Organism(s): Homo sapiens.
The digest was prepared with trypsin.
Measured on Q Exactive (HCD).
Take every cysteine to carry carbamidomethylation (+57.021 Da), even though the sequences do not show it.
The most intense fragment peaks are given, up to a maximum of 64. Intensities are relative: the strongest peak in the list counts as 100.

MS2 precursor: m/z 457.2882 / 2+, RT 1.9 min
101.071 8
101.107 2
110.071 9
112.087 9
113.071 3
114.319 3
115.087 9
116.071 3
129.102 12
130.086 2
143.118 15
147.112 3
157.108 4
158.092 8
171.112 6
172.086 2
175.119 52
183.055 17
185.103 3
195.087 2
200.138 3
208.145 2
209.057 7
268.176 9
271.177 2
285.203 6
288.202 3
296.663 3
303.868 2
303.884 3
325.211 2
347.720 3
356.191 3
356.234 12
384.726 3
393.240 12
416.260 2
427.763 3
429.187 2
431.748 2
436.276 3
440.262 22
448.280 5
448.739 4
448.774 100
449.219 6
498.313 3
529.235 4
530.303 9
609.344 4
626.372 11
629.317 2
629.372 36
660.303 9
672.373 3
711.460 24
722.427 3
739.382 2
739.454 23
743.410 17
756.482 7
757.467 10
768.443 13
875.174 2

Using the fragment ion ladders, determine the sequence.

With a charge of 2+, the precursor at m/z 457.2882 amounts to 912.562 Da as a neutral molecule.

y series | from C-terminus | start H2O + H+ (19.018):
y1 175.119: +156.101 = R
y2 288.202: +113.083 = L/I
y3 416.260: +128.058 = Q
y4 530.303: +114.043 = N
y5 629.372: +99.069 = V
What remains between the final y ion and the whole peptide (MH+)? 284.20 = possibly K + R (order not shown)

The b ions, taken from the N-terminus, build up from a proton (1.007):
b2 285.203: +284.196 = possibly K + R (order not shown)
b4 498.313: +213.110 = possibly G + R, or N + V (order not shown)
b5 626.372: +128.059 = Q
b6 739.454: +113.082 = L/I
Remainder from the last b ion to MH+ minus water: 156.10 = R

The steps fix [gap 284.196]VNQLR, where a mass stands for residues that they leave open. Leu and Ile weigh the same, so both are written L.

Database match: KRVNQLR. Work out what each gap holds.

284.196: KR, 284.196 by calculation
The whole peptide comes to 912.562 Da, against 912.562 measured.

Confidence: very strong, 99%
Ion assignments:
175.119  y1
288.202  y2
416.260  y3
530.303  y4
629.372  y5
393.240  y6++
285.203  b2
498.313  b4
626.372  b5
739.454  b6
157.108  y1-H2O
158.092  y1-NH3
271.177  y2-NH3
768.443  y6-NH3
384.726  y6-NH3++
268.176  b2-NH3
609.344  b5-NH3
722.427  b6-NH3
101.107  a1
711.460  a6
448.280  parent-H2O++
448.774  parent-NH3++
356.191  internal NQL
101.071  Imm-Q
112.087  Imm-R-NH3